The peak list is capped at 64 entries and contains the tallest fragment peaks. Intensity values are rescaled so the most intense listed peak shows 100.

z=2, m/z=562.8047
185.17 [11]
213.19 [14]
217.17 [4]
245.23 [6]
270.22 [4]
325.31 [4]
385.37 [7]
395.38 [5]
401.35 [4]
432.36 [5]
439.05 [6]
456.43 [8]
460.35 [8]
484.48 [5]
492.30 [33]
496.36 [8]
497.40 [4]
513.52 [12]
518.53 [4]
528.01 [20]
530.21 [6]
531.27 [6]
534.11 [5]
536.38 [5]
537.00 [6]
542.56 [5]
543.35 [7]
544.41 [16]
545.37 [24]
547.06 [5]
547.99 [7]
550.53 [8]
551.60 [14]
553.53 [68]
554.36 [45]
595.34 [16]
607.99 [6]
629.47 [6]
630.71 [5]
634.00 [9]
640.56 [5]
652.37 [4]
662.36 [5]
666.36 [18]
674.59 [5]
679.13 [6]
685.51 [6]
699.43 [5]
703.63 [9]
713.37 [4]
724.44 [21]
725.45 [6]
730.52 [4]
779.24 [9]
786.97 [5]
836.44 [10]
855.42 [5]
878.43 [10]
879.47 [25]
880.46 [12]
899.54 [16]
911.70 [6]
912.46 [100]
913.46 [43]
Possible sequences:
1. VLGMEVTTFK, probability 0.99
PTMs: none; Formula: C51H85N11O15S; Mass error: +0.1 ppm; Bonds covered: 7 of 9; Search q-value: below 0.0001; Order not shown by the fragments: T8-K10
Ion assignments:
mz,ion
185.17,a(2)
213.19,b(2)
270.22,b(3)
395.38,y(3)
401.35,b(4)
496.36,y(4)
513.52,y(9)++
530.21,b(5)
553.53,precursor-H2O++
595.34,y(5)
629.47,b(6)
724.44,y(6)
725.45,y(6) isotope
730.52,b(7)
855.42,y(7)
912.46,y(8)
913.46,y(8) isotope

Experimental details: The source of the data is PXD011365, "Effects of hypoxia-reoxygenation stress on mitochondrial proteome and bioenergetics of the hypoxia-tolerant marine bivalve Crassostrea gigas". Source species: Magallana gigas. Sample details: material: gill mitochondria; extract: phosphoprotein-enriched mitochondrial proteins. Protein digestion was performed with trypsin. MS2 resolution: low (0.5 m/z tolerance).